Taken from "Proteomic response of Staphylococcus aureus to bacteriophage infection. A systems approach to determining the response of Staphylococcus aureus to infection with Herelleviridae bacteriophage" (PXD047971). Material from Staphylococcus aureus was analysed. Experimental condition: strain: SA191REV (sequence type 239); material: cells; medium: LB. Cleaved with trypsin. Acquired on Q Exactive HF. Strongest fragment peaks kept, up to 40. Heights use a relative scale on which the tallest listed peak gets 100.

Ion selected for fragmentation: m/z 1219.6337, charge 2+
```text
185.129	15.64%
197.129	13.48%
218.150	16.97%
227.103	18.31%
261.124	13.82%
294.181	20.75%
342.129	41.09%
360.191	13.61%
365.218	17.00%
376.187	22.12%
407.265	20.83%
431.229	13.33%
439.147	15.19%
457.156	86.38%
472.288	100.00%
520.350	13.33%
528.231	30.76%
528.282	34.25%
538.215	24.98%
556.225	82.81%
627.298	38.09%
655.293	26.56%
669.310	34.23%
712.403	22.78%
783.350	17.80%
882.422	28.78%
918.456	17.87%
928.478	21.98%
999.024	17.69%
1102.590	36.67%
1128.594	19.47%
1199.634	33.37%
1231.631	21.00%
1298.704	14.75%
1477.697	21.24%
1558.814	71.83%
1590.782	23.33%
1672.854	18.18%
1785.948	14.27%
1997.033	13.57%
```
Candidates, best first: {"ALAADPPVILMDEPFSALDPISR": "90%"}
Mods: none; Formula: C110H176N26O34S; Precursor error: -1.4 ppm; Matched intensity: 31%; Measured neutral mass: 2437.253 Da; Order taken from the database: A1-L2, A3-D5, P6-I9, M11-D12, P14-D19, P20-R23
Assigned peaks:
185.13  b2
294.18  PPV internal
342.13  DEP internal
407.27  PPVI internal
472.29  y4
520.35  PPVIL internal
999.02  y18^2+
1102.59  y10
1231.63  y11
1477.70  y13
1590.78  y14
1997.03  y18